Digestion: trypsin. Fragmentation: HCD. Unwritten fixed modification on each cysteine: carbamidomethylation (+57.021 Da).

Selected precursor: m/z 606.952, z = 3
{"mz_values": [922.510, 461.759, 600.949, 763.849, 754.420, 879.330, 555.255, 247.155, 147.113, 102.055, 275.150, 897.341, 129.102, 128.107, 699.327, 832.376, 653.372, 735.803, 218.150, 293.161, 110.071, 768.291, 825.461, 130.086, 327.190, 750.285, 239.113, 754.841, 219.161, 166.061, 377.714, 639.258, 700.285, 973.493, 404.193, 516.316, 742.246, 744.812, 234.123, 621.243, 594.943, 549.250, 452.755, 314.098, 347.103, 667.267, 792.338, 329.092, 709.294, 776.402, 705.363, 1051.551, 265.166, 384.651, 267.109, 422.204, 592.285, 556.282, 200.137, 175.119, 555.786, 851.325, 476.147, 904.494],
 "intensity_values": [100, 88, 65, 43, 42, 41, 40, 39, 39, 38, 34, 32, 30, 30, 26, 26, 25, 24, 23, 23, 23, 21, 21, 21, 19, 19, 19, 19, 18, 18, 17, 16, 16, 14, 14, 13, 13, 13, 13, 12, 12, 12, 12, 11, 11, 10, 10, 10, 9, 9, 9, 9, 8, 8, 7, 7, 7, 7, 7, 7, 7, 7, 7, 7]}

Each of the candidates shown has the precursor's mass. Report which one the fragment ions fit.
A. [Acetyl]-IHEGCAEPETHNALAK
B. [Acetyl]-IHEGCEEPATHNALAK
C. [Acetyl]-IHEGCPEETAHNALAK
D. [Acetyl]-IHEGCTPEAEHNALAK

B, [Acetyl]-IHEGCEEPATHNALAK. Ion matches (b and y): 15 for A, 22 for B, 14 for C and 13 for D.

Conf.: firm, 99%
Annotation: y9+ 922.510; y9++ 461.759; precursor-H2O+++ 600.949; y14++ 763.849; y7+ 754.420; b7-H2O+ 879.330; y15+++ 555.255; y1+ 147.113; imm(E) 102.055; b2-H2O+ 275.150; b7+ 897.341; y1-H2O+ 129.102; a1+ 128.107; y13++ 699.327; y15++ 832.376; y6+ 653.372; b13-H2O++ 735.803; y2+ 218.150; b2+ 293.161; imm(H) 110.071; b6+ 768.291; y8+ 825.461; y1-NH3+ 130.086; y6++ 327.190; b6-H2O+ 750.285; int. TH 239.113; y14-H2O++ 754.841; y7++ 377.714; b5+ 639.258; b12-H2O++ 700.285; b3-H2O+ 404.193; y5+ 516.316; b13++ 744.812; b5-H2O+ 621.243; y9-H2O++ 452.755; int. EGC 347.103; int. EGC-H2O 329.092; b12++ 709.294; y10+ 1051.551; a2+ 265.166; b6++ 384.651; int. HE 267.109; b3+ 422.204; int. PATHNA 592.285; y2-H2O+ 200.137; int. EGCE 476.147; y9-H2O+ 904.494